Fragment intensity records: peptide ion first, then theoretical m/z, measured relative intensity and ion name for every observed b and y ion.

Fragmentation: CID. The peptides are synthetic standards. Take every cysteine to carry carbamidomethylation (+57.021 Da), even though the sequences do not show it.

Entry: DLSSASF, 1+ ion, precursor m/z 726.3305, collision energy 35
Peak: 229.1183, Intensity: 4 b2
Peak: 253.1183, Intensity: 3 y2
Peak: 316.1503, Intensity: 6 b3
Peak: 324.1554, Intensity: 3 y3
Peak: 403.1823, Intensity: 6 b4
Peak: 411.1874, Intensity: 11 y4
Peak: 474.2195, Intensity: 93 b5
Peak: 498.2195, Intensity: 33 y5
Peak: 561.2515, Intensity: 100 b6
Peak: 611.3035, Intensity: 5 y6

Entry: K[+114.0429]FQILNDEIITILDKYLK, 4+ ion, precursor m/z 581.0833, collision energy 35
Peak: 260.1969, Intensity: 2 y2
Peak: 276.1812, Intensity: 2 y4++
Peak: 316.1818, Intensity: 5 b4++
Peak: 372.7238, Intensity: 23 b5++
Peak: 390.2136, Intensity: 8 b2
Peak: 407.2602, Intensity: 3 y10+++
Peak: 429.7452, Intensity: 5 b6++
Peak: 446.7787, Intensity: 1 y7++
Peak: 487.2587, Intensity: 6 b7++
Peak: 488.6167, Intensity: 4 y12+++
Peak: 497.3026, Intensity: 3 y8++
Peak: 518.2722, Intensity: 20 b3
Peak: 526.6310, Intensity: 27 y13+++
Peak: 551.3552, Intensity: 7 y4
Peak: 553.8446, Intensity: 27 y9++
Peak: 564.3257, Intensity: 30 y14+++
Peak: 602.0204, Intensity: 10 y15+++
Peak: 608.3220, Intensity: 3 b9++
Peak: 610.3867, Intensity: 17 y10++
Peak: 631.3562, Intensity: 67 b4
Peak: 633.6910, Intensity: 7 b15+++
Peak: 644.7066, Intensity: 6 y16+++
Peak: 666.3821, Intensity: 1 y5
Peak: 674.9080, Intensity: 21 y11++
Peak: 693.7294, Intensity: 1 y17+++
Peak: 732.4214, Intensity: 27 y12++
Peak: 744.4403, Intensity: 11 b5
Peak: 771.9299, Intensity: 1 b12++
Peak: 789.4429, Intensity: 100 y13++
Peak: 828.4720, Intensity: 1 b13++
Peak: 845.9849, Intensity: 22 y14++
Peak: 858.4832, Intensity: 2 b6
Peak: 902.5270, Intensity: 22 y15++

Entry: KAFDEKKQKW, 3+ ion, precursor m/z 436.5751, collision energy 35
Peak: 205.0972, Intensity: 11 y1
Peak: 295.1765, Intensity: 7 y4++
Peak: 333.1921, Intensity: 3 y2
Peak: 359.2239, Intensity: 65 y5++
Peak: 424.2372, Intensity: 100 b7++
Peak: 461.2507, Intensity: 3 y3
Peak: 462.2347, Intensity: 37 b4
Peak: 481.2587, Intensity: 3 y7++
Peak: 488.2665, Intensity: 15 b8++
Peak: 552.3140, Intensity: 20 b9++
Peak: 554.7929, Intensity: 38 y8++
Peak: 589.3456, Intensity: 9 y4
Peak: 590.3115, Intensity: 75 y9++
Peak: 591.2773, Intensity: 56 b5
Peak: 719.3723, Intensity: 3 b6

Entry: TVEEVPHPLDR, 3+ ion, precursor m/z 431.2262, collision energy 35
Peak: 201.1234, Intensity: 10 b2
Peak: 367.7008, Intensity: 2 y6++
Peak: 417.2350, Intensity: 2 y7++
Peak: 481.7563, Intensity: 4 y8++
Peak: 500.2827, Intensity: 1 y4
Peak: 546.2776, Intensity: 100 y9++
Peak: 595.8118, Intensity: 2 y10++
Peak: 734.3944, Intensity: 2 y6

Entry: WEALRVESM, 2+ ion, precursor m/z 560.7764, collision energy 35
Peak: 237.0903, Intensity: 20 y2
Peak: 316.1292, Intensity: 38 b2
Peak: 366.1329, Intensity: 2 y3
Peak: 387.1663, Intensity: 13 b3
Peak: 442.7349, Intensity: 7 b7++
Peak: 465.2014, Intensity: 6 y4
Peak: 486.2509, Intensity: 20 b8++
Peak: 500.2504, Intensity: 6 b4
Peak: 621.3025, Intensity: 19 y5
Peak: 656.3515, Intensity: 11 b5
Peak: 734.3865, Intensity: 17 y6
Peak: 755.4199, Intensity: 9 b6
Peak: 805.4236, Intensity: 100 y7
Peak: 884.4625, Intensity: 38 b7
Peak: 934.4662, Intensity: 7 y8
Peak: 971.4945, Intensity: 11 b8

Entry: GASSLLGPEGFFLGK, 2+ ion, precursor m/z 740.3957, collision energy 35
Peak: 317.2183, Intensity: 3 y3
Peak: 416.2140, Intensity: 7 b5
Peak: 464.2867, Intensity: 6 y4
Peak: 529.2980, Intensity: 20 b6
Peak: 586.3195, Intensity: 10 b7
Peak: 632.8505, Intensity: 1 y12++
Peak: 668.3766, Intensity: 2 y6
Peak: 676.3665, Intensity: 3 y13++
Peak: 812.4149, Intensity: 1 b9
Peak: 894.4720, Intensity: 37 y8
Peak: 951.4935, Intensity: 100 y9
Peak: 1016.5048, Intensity: 3 b11
Peak: 1064.5775, Intensity: 37 y10
Peak: 1163.5731, Intensity: 3 b12
Peak: 1177.6616, Intensity: 2 y11
Peak: 1276.6572, Intensity: 10 b13
Peak: 1333.6787, Intensity: 2 b14

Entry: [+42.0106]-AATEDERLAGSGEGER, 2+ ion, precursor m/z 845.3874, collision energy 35
Peak: 286.1397, Intensity: 1 b3
Peak: 361.1830, Intensity: 13 y3
Peak: 415.1823, Intensity: 1 b4
Peak: 516.2651, Intensity: 15 y10++
Peak: 530.2093, Intensity: 1 b5
Peak: 547.2471, Intensity: 4 y5
Peak: 572.2675, Intensity: 21 b11++
Peak: 580.7864, Intensity: 100 y11++
Peak: 634.2791, Intensity: 4 y6
Peak: 638.2998, Intensity: 9 y12++
Peak: 691.3005, Intensity: 17 y7
Peak: 702.8211, Intensity: 1 y13++
Peak: 753.3450, Intensity: 3 y14++
Peak: 758.3315, Intensity: 1 b15++
Peak: 762.3376, Intensity: 16 y8
Peak: 788.8635, Intensity: 3 y15++
Peak: 815.3530, Intensity: 11 b7
Peak: 875.4218, Intensity: 17 y9
Peak: 928.4371, Intensity: 4 b8
Peak: 999.4742, Intensity: 10 b9
Peak: 1056.4956, Intensity: 3 b10
Peak: 1143.5277, Intensity: 4 b11
Peak: 1200.5491, Intensity: 2 b12
Peak: 1329.5917, Intensity: 15 b13
Peak: 1386.6132, Intensity: 2 b14
Peak: 1515.6558, Intensity: 10 b15

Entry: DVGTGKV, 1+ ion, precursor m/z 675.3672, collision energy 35
Peak: 215.1026, Intensity: 4 b2
Peak: 246.1812, Intensity: 10 y2
Peak: 272.1241, Intensity: 4 b3
Peak: 303.2027, Intensity: 18 y3
Peak: 373.1718, Intensity: 21 b4
Peak: 404.2504, Intensity: 12 y4
Peak: 430.1932, Intensity: 23 b5
Peak: 461.2718, Intensity: 59 y5
Peak: 558.2882, Intensity: 27 b6
Peak: 560.3402, Intensity: 100 y6

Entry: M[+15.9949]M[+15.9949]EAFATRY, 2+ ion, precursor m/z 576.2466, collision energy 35
Peak: 182.0812, Intensity: 3 y1
Peak: 295.0781, Intensity: 38 b2
Peak: 329.1714, Intensity: 2 y5++
Peak: 338.1823, Intensity: 19 y2
Peak: 424.1207, Intensity: 20 b3
Peak: 439.2299, Intensity: 41 y3
Peak: 485.7097, Intensity: 100 b8++
Peak: 495.1578, Intensity: 48 b4
Peak: 502.7289, Intensity: 6 y8++
Peak: 510.2671, Intensity: 81 y4
Peak: 642.2262, Intensity: 18 b5
Peak: 657.3355, Intensity: 78 y5
Peak: 713.2633, Intensity: 13 b6
Peak: 728.3726, Intensity: 73 y6
Peak: 814.3110, Intensity: 6 b7
Peak: 857.4152, Intensity: 68 y7
Peak: 970.4121, Intensity: 2 b8
Peak: 1004.4506, Intensity: 4 y8

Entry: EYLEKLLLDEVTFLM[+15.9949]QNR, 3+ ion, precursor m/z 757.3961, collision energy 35
Peak: 289.1619, Intensity: 19 y2
Peak: 293.1132, Intensity: 4 b2
Peak: 339.1736, Intensity: 10 y5++
Peak: 388.7131, Intensity: 6 b6++
Peak: 406.1973, Intensity: 1 b3
Peak: 412.7078, Intensity: 7 y6++
Peak: 417.2205, Intensity: 36 y3
Peak: 445.2551, Intensity: 7 b7++
Peak: 463.2317, Intensity: 22 y7++
Peak: 501.7971, Intensity: 3 b8++
Peak: 512.7659, Intensity: 13 y8++
Peak: 535.2399, Intensity: 9 b4
Peak: 559.3106, Intensity: 9 b9++
Peak: 564.2559, Intensity: 100 y4
Peak: 577.2872, Intensity: 12 y9++
Peak: 623.8319, Intensity: 48 b10++
Peak: 634.8006, Intensity: 4 y10++
Peak: 663.3348, Intensity: 20 b5
Peak: 673.3661, Intensity: 25 b11++
Peak: 677.3399, Intensity: 80 y5
Peak: 691.3427, Intensity: 23 y11++
Peak: 723.8900, Intensity: 51 b12++
Peak: 747.8847, Intensity: 45 y12++
Peak: 776.4189, Intensity: 14 b6
Peak: 797.4242, Intensity: 30 b13++
Peak: 804.4267, Intensity: 4 y13++
Peak: 824.4083, Intensity: 49 y6
Peak: 853.9662, Intensity: 61 b14++
Peak: 889.5029, Intensity: 25 b7
Peak: 925.4560, Intensity: 84 y7
Peak: 927.4839, Intensity: 43 b15++
Peak: 932.9955, Intensity: 1 y15++
Peak: 989.5375, Intensity: 9 y16++
Peak: 991.5132, Intensity: 26 b16++
Peak: 1002.5870, Intensity: 22 b8
Peak: 1024.5244, Intensity: 6 y8
Peak: 1048.5347, Intensity: 19 b17++
Peak: 1117.6140, Intensity: 7 b9
Peak: 1153.5670, Intensity: 1 y9
Peak: 1246.6565, Intensity: 13 b10
Peak: 1268.5940, Intensity: 4 y10
Peak: 1345.7250, Intensity: 12 b11
Peak: 1446.7726, Intensity: 9 b12

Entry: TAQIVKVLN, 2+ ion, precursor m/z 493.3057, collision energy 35
Peak: 173.0921, Intensity: 8 b2
Peak: 246.1448, Intensity: 8 y2
Peak: 301.1506, Intensity: 19 b3
Peak: 345.2133, Intensity: 5 y3
Peak: 370.7369, Intensity: 2 b7++
Peak: 407.2633, Intensity: 100 y7++
Peak: 414.2347, Intensity: 31 b4
Peak: 427.2789, Intensity: 11 b8++
Peak: 442.7818, Intensity: 4 y8++
Peak: 473.3082, Intensity: 27 y4
Peak: 513.3031, Intensity: 15 b5
Peak: 572.3766, Intensity: 58 y5
Peak: 641.3981, Intensity: 3 b6
Peak: 685.4607, Intensity: 54 y6
Peak: 740.4665, Intensity: 17 b7
Peak: 813.5193, Intensity: 20 y7
Peak: 853.5505, Intensity: 61 b8